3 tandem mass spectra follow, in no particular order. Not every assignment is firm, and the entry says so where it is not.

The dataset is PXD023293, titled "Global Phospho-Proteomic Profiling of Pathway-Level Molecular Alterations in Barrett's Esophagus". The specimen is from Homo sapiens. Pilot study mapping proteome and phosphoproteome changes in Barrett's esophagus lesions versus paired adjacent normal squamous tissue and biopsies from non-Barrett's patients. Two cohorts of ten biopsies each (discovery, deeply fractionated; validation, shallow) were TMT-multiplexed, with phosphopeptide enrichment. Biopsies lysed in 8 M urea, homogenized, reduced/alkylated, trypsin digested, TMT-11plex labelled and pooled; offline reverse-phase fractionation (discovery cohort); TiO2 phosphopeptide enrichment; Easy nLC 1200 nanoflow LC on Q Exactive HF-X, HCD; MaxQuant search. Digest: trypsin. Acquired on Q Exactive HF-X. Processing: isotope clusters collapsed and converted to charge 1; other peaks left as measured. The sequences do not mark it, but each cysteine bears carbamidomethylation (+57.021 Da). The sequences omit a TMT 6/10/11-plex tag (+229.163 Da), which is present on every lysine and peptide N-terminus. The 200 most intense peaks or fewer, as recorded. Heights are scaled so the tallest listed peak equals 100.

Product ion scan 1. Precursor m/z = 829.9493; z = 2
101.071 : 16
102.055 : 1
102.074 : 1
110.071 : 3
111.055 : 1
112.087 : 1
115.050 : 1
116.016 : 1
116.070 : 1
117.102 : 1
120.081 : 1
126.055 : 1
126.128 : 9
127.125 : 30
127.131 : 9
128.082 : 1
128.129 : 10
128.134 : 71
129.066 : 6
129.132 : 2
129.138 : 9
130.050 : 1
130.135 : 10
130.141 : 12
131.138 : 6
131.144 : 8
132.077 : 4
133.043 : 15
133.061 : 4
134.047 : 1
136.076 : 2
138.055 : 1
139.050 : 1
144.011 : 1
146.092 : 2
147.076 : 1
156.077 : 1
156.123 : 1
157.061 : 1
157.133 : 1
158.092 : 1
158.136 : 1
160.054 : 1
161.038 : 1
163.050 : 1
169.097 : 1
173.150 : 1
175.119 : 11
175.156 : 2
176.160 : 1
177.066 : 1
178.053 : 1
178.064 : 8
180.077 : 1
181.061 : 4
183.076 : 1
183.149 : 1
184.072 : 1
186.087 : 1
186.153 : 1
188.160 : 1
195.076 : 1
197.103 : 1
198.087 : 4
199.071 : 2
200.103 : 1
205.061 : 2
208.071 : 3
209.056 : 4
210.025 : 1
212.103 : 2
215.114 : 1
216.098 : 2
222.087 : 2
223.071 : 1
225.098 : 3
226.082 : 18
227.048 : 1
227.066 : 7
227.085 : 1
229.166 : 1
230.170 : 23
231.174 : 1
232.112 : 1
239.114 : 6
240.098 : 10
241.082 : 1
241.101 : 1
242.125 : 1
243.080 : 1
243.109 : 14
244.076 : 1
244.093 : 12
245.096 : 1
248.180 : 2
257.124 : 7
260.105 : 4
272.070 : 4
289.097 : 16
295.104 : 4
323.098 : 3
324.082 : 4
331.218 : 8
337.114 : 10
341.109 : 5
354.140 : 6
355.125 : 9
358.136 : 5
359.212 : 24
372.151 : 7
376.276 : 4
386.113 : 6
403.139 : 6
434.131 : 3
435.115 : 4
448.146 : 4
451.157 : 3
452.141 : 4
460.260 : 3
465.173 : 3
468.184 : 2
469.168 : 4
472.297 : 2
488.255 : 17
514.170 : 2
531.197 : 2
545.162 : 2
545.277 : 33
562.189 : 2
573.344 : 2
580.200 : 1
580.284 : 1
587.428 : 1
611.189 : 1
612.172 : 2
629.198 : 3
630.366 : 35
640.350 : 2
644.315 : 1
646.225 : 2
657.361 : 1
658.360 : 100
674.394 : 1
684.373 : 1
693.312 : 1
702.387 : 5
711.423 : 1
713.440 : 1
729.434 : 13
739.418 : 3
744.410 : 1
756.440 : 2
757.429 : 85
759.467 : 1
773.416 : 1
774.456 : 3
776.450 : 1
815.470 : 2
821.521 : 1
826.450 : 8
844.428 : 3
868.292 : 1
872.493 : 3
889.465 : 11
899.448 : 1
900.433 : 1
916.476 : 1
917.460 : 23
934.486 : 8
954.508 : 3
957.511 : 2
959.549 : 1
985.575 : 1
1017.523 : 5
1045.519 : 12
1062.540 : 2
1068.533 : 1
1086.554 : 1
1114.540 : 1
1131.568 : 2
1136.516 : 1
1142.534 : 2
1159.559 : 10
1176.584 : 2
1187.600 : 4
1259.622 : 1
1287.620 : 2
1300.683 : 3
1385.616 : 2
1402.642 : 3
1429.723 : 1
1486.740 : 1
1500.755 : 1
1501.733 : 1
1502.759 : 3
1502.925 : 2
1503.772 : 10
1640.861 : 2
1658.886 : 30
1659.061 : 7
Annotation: 101.071 Imm-Q; 102.055 Imm-E; 102.074 Imm-Q M+1; 112.087 Imm-R-NH3; 126.128 tag reporter; 127.125 tag reporter; 127.131 tag reporter; 128.129 tag reporter; 128.134 tag reporter; 129.132 tag reporter; 129.138 tag reporter; 130.135 tag reporter; 130.141 tag reporter; 131.138 tag reporter; 131.144 tag reporter; 158.092 y1-NH3; 175.119 y1; 230.170 intact tag; 231.174 intact tag M+1; 331.218 a1; 359.212 b1; 472.297 b2; 573.344 b3; 674.394 a4; 684.373 b4-H2O; 702.387 b4; 815.470 b5; 844.428 y8; 872.493 b6; 957.511 y9; 985.575 b7; 1068.533 y10-H2O; 1086.554 y10; 1187.600 y11; 1300.683 y12; 1658.886 p
Shortlist: {"EITEIGLQGAQDR": "75%"}
Neutral mass: 1657.884 Da

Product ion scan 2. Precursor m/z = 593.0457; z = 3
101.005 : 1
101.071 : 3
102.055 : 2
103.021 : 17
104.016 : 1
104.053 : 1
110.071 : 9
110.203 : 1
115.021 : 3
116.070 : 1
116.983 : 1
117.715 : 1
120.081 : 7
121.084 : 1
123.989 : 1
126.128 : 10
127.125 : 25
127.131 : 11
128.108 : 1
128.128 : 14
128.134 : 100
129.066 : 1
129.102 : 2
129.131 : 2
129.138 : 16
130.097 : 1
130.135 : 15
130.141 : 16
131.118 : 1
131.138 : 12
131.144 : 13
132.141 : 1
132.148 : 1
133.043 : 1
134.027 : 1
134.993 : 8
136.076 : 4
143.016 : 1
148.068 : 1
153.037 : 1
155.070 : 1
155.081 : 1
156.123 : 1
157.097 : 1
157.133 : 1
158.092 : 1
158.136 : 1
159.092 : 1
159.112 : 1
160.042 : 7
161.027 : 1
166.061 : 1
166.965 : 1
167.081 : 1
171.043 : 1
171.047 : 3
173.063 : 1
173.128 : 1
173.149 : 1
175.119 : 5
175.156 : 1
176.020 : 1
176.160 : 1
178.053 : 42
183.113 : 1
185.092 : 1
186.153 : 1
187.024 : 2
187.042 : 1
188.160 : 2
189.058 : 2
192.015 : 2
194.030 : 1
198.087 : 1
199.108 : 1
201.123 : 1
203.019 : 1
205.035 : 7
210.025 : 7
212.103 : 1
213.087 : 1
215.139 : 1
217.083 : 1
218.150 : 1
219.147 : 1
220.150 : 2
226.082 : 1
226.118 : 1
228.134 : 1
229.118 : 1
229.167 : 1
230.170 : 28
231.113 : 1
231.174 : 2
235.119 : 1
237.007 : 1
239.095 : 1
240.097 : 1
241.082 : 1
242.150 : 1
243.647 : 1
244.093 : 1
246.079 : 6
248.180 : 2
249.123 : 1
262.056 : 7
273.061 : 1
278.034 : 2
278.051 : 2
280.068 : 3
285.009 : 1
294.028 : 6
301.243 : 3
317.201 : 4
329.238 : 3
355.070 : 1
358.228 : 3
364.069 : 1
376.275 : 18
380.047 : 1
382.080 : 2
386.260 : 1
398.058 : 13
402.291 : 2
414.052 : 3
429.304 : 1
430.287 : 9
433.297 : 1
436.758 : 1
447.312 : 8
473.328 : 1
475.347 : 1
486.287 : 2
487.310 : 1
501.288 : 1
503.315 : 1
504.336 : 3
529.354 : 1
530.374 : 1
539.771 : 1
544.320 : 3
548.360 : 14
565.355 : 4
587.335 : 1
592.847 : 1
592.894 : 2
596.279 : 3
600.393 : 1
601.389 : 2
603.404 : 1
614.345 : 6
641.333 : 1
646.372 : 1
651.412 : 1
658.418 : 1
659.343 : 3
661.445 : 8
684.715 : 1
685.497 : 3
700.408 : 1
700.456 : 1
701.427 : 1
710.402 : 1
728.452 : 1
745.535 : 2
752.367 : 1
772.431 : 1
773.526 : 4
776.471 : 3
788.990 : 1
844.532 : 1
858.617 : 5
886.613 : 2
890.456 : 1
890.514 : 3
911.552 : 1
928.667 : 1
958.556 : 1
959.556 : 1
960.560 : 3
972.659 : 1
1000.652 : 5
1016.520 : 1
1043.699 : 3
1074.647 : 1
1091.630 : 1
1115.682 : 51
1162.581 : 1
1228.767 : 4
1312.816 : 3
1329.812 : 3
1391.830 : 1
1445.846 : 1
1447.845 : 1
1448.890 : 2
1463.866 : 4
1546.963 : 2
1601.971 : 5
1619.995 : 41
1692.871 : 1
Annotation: 126.128 tag reporter; 127.125 tag reporter; 127.131 tag reporter; 128.128 tag reporter; 128.134 tag reporter; 129.131 tag reporter; 129.138 tag reporter; 130.135 tag reporter; 130.141 tag reporter; 131.138 tag reporter; 131.144 tag reporter; 132.141 tag reporter M+1; 132.148 tag reporter M+1; 230.170 intact tag; 231.174 intact tag M+1; 301.243 a1; 329.238 b1; 376.275 y1; 429.304 y2-H2O; 430.287 y2-NH3; 436.758 y6-H2O^2; 447.312 y2; 548.360 y3; 661.445 y4; 745.535 a3; 773.526 b3; 776.471 y5; 858.617 a4; 886.613 b4; 890.514 y6; 972.659 a5; 1000.652 b5; 1115.682 b6; 1228.767 b7; 1329.812 b8
Shortlist: {"VKSLNDITAK at M+1": "99%"}
PTMs: only the fixed ones
Formula: C71[13C]12H145N16[15N]3O22
Backbone bonds with an ion: 8 of 9
Neutral mass: 1776.115 Da (M+1 peak)
Order taken from the database: K2-S3

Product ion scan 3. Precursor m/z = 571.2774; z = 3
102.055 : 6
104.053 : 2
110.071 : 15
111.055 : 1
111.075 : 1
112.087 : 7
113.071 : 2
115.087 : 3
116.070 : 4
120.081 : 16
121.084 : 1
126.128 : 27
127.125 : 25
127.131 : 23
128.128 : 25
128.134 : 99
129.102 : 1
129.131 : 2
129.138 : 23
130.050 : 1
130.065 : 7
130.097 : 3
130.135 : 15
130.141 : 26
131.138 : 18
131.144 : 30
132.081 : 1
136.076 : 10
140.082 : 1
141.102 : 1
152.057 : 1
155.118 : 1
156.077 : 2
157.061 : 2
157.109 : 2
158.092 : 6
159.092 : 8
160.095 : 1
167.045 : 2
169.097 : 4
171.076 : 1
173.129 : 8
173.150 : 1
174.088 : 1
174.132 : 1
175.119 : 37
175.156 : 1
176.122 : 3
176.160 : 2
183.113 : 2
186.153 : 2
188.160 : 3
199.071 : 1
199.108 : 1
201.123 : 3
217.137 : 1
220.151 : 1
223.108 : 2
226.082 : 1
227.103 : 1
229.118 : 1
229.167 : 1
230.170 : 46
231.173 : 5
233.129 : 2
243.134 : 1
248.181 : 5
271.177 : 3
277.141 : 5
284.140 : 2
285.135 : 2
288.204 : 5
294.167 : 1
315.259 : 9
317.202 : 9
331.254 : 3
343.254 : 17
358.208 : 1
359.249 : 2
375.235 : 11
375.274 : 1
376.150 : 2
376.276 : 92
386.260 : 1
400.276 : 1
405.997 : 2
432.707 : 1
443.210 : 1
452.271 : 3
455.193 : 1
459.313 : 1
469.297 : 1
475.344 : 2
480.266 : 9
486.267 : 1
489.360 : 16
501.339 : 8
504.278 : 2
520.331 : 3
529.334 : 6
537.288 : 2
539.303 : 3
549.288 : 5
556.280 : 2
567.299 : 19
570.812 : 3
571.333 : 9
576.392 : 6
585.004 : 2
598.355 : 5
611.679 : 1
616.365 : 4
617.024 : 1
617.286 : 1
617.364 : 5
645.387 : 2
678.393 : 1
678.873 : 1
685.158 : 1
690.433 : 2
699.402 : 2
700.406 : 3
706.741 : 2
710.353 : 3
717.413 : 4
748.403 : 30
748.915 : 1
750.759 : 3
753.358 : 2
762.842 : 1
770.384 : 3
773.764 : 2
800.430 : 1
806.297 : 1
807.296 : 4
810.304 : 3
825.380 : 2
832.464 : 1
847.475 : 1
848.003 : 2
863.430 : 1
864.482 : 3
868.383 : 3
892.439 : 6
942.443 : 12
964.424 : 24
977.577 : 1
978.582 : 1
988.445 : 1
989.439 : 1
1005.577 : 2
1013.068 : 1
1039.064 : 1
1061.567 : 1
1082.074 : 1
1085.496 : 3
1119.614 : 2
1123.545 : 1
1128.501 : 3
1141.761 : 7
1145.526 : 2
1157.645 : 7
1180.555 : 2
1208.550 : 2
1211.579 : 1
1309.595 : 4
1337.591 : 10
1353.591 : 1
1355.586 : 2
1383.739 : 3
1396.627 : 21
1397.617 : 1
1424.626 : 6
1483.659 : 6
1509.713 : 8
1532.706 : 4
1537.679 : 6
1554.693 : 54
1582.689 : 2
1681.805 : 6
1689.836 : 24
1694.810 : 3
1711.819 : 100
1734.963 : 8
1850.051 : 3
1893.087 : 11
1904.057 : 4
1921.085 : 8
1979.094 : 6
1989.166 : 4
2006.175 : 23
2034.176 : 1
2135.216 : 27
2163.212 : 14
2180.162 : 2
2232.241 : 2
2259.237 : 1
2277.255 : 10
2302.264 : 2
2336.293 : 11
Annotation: 102.055 Imm-E; 104.053 Imm-M; 112.087 Imm-R-NH3; 126.128 tag reporter; 127.125 tag reporter; 127.131 tag reporter; 128.128 tag reporter; 128.134 tag reporter; 129.131 tag reporter; 129.138 tag reporter; 130.135 tag reporter; 130.141 tag reporter; 131.138 tag reporter; 131.144 tag reporter; 136.076 Imm-Y; 157.109 y1-H2O; 158.092 y1-NH3; 175.119 y1; 176.122 y1 M+1; 230.170 intact tag; 231.173 intact tag M+1; 271.177 y2-NH3; 288.204 y2; 317.202 b1; 358.208 y3-NH3; 375.235 y3; 443.210 y7^2; 452.271 a2; 480.266 b2; 486.267 y4-H2O; 504.278 y4; 539.303 a3; 549.288 b3-H2O; 567.299 b3; 617.364 y5; 748.403 y6; 868.383 y7-NH3; 964.424 b6; 1128.501 y9-NH3; 1145.526 y9; 1180.555 a8; 1208.550 b8; 1309.595 a9; 1337.591 b9; 1396.627 a10; 1424.626 b10; 1711.819 p
Shortlist: {"SYSPYDMLESIR and a sodium ion in place of a proton (+21.982 Da), position not fixed by the fragments": "90%"}
Neutral mass: 1710.810 Da